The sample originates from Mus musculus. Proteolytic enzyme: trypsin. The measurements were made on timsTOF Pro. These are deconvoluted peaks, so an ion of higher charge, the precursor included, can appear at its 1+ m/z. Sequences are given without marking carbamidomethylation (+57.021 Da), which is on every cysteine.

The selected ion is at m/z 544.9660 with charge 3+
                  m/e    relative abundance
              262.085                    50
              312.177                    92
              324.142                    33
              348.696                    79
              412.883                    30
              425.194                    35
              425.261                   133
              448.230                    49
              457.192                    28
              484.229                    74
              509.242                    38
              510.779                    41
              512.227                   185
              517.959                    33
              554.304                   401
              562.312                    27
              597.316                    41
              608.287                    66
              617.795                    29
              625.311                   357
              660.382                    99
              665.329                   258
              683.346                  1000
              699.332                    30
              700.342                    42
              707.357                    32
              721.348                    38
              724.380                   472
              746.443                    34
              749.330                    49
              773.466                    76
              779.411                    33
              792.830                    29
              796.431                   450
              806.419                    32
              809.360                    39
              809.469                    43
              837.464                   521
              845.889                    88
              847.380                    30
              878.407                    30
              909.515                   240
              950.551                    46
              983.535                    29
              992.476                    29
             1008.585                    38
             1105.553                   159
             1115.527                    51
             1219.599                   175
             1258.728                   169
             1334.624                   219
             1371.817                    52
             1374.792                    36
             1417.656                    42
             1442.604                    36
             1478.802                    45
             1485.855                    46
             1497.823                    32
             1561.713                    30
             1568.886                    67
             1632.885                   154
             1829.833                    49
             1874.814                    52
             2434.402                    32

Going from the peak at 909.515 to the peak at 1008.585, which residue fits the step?
gap=99.070; residue=valine (V); residue mass=99.068

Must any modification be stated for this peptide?
Yes, record oxidation on M1.

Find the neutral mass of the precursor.
The neutral mass is 1631.876 Da, from (m/z − 1.00728) × 3.

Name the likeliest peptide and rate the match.
1) M(ox)NLHLVLIEELHR 99%

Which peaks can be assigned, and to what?
683.346 (y5); 837.464 (b7); 724.380 (b6); 796.431 (y6); 554.304 (y4); 625.311 (b5); 665.329 (y5-H2O); 909.515 (y7); 512.227 (b4); 1258.728 (y10); 1632.885 (precursor); 425.261 (y3); 660.382 (b6-CH4SO); 312.177 (y2); 773.466 (b7-CH4SO); 608.287 (b5-NH3); 1371.817 (y11); 262.085 (b2); 448.230 (b4-CH4SO); 950.551 (b8); 1485.855 (y12); 809.469 (a7); 597.316 (a5); 1008.585 (y8); 779.411 (y6-NH3); 707.357 (b6-NH3)

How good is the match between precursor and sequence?
Taking 544.9679 as the calculated m/z, the error equals -3.4 ppm.

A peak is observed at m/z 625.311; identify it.
The peak at m/z 625.311 is b5: the first 5 residues (MNLHL), charge 1+.